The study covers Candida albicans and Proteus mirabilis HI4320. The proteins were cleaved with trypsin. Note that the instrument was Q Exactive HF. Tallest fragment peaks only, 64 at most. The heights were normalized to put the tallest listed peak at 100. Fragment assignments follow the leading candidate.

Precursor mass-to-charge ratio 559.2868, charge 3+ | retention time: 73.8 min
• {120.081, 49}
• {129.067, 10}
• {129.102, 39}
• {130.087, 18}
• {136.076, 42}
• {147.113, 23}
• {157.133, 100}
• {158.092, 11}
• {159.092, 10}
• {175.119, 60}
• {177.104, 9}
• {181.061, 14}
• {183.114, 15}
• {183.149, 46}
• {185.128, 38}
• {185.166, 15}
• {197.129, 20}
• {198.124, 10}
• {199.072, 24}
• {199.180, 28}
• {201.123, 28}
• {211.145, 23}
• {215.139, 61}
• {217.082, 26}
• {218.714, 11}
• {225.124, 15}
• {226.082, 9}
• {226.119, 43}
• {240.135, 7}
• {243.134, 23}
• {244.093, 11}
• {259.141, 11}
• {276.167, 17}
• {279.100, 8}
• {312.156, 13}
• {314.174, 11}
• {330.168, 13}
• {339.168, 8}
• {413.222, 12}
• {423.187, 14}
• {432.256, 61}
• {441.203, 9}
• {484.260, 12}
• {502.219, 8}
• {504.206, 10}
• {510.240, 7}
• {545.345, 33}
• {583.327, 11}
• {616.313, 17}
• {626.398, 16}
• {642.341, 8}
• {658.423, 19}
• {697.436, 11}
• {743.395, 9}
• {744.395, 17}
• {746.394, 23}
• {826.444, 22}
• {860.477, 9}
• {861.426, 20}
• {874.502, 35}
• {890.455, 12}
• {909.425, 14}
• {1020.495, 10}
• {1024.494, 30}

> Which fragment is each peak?
175.12 = y(1)+ +R, 276.17 = y(2)+ +T, 413.22 = y(3)+ +H, 484.26 = y(4)+ +A, 583.33 = y(5)+ +V, 746.39 = y(6)+ +Y, 861.43 = y(7)+ +D, 1024.49 = y(8)+ +Y, 185.13 = b(2)+ +AI, 314.17 = b(3)+ +E, 158.09 = y(1)-NH3+, 259.14 = y(2)-NH3+, 157.13 = a(2)+, 504.21 = PQYD internal, 136.08 = imm(Y)

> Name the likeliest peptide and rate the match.
AIELPQYDYVAHTR, secure, 99%